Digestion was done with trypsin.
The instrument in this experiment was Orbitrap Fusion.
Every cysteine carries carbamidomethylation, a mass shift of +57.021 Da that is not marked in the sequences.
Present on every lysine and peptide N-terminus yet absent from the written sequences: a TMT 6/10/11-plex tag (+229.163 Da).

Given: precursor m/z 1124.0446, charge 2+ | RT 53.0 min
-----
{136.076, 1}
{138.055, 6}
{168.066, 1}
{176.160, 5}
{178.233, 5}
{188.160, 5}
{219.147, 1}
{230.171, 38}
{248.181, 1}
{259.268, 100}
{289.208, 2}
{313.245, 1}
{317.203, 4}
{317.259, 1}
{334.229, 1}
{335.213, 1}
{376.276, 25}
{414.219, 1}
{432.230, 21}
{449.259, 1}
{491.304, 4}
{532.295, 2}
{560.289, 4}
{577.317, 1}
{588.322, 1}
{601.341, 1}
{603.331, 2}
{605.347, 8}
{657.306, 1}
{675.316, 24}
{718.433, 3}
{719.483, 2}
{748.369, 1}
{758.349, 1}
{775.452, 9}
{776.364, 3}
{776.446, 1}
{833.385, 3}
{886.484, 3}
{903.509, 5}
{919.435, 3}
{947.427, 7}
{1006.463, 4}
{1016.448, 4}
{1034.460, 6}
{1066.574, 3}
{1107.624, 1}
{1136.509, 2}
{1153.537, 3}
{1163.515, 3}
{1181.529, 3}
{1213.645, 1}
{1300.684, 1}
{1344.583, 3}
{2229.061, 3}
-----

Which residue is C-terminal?
K, that is, lysine.

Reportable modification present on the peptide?
No, nothing to report.

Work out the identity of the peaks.
y1 +K 376.276
y2 +D 491.304
y3 +N 605.347
y4 +L 718.433
y5 +G 775.452
y6 +Q 903.509
y7 +Y 1066.574
y8 +F 1213.645
y9 +S 1300.684
b1 +S 317.203
b2 +D 432.230
b3 +Q 560.289
b4 +D 675.316
b5 +T 776.364
b6 +G 833.385
b7 +N 947.427
b8 +S 1034.460
b9 +F 1181.529
b10 +Y 1344.583
y3-NH3 588.322
y6-NH3 886.484
b2-H2O 414.219
b4-H2O 657.306
b5-H2O 758.349
b8-H2O 1016.448
b9-H2O 1163.515
a1 289.208
a3 532.295
a5 748.369
a7 919.435
a8 1006.463
a9 1153.537
Imm-Y 136.076
cleaved tag 230.171

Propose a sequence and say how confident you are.
SDQDTGNSFYQGLNDK - fairly confident, 90%

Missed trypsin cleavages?
Missed sites: 0.

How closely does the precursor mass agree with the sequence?
Theoretical m/z 1124.0501; mass error -4.9 ppm.